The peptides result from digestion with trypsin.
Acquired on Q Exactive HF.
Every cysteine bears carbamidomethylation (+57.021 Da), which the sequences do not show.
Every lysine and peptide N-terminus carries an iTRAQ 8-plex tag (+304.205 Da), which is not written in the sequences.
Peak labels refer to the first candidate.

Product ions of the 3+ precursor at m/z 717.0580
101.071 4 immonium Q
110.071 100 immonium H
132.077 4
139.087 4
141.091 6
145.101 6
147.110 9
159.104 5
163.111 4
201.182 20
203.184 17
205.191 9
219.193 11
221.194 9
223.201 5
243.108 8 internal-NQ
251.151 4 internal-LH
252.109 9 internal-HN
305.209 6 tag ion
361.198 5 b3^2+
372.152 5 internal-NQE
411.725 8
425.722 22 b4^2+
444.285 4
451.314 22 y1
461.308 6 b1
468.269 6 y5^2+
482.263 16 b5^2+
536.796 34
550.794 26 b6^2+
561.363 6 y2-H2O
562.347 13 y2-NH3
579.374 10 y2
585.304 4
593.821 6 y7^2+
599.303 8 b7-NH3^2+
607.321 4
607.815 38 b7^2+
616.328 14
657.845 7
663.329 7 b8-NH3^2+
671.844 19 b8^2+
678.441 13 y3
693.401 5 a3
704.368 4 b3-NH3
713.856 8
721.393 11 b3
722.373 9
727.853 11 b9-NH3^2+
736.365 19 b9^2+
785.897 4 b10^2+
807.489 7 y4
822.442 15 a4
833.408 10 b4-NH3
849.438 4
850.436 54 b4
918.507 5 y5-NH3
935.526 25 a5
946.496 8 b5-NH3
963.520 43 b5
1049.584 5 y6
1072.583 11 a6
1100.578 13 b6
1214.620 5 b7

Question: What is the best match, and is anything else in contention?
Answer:
1. RMEELHNQEVQK (99%)

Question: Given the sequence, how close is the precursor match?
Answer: Theory gives m/z 717.0596; the error is then -2.3 ppm.

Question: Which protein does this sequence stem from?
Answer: Non-POU domain-containing octamer-binding protein (NONO, A0A452DKZ8), residues 324 to 335.

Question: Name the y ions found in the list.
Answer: y1, y2, y3, y4, y5, y6 and y7.